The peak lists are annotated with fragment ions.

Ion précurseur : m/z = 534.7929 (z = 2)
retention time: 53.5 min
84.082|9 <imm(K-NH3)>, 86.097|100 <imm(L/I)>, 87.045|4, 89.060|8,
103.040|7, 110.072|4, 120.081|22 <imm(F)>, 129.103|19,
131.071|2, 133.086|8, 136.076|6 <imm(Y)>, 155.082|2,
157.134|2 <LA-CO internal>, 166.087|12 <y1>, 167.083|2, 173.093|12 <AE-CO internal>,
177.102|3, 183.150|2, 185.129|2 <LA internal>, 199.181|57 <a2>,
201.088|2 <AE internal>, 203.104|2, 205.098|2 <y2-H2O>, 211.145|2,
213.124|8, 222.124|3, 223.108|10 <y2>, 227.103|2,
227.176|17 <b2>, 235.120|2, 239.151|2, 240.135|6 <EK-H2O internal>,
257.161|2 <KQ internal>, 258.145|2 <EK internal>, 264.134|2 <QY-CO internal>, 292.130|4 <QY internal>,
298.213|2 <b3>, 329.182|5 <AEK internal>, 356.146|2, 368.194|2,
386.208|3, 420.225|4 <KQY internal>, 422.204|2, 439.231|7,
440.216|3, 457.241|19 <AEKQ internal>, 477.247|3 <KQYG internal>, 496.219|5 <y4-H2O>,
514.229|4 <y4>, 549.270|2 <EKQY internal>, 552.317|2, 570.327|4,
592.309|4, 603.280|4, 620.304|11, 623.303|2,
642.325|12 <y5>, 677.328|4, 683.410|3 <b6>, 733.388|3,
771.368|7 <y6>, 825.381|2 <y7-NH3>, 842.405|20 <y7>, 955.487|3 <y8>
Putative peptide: LLAEKQYGF - 99%
Modifications: none | Chemical formula: C51H77N11O14 | Calculated mass: 1067.5651 Da | Bond coverage: 8 of 8 | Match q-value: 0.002 | Precursor neutral mass: 1067.571 Da | Residues the ladder does not order: none

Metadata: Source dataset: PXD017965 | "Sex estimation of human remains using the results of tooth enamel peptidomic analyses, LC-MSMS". The sample comes from Homo sapiens. The sample: material: tooth enamel (archaeological remains). Protease treatment was omitted before the peptides were measured. Instrument of acquisition: Q Exactive.